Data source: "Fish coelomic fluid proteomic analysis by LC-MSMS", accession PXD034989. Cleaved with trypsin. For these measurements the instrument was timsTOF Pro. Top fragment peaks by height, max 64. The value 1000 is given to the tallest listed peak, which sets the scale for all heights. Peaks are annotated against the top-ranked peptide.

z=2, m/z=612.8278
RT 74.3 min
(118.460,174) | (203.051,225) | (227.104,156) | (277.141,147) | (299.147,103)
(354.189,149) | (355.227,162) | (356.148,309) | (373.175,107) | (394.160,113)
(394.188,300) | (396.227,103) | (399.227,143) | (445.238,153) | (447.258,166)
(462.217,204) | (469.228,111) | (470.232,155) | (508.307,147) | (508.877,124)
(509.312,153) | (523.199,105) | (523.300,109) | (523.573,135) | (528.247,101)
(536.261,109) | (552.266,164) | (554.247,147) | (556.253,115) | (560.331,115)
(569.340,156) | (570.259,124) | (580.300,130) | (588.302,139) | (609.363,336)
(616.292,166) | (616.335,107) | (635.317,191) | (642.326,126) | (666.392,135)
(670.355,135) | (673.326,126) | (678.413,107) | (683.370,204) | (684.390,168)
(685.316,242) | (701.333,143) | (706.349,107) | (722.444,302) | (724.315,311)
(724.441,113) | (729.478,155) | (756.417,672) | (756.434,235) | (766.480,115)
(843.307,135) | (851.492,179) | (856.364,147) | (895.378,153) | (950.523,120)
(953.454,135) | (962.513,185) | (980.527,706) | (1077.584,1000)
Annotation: 469.228 internal PEEL | 508.307 y4 | 588.302 a5 | 609.363 y5 | 616.292 b5 | 722.444 y6 | 851.492 y7 | 962.513 y8-H2O | 980.527 y8 | 1077.584 y9
Best candidate: FPEELTLTFK (near certain, 99%)
PTMs: none
Calculated monoisotopic mass: 1223.6438 Da
Precursor error: -2.2 ppm
Matched intensity: 27%
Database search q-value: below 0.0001
Protein: Eukaryotic translation elongation factor 1 gamma (eef1g, A0A8C9ZST8)
Residues: 336-345
Order taken from the database: L7-K10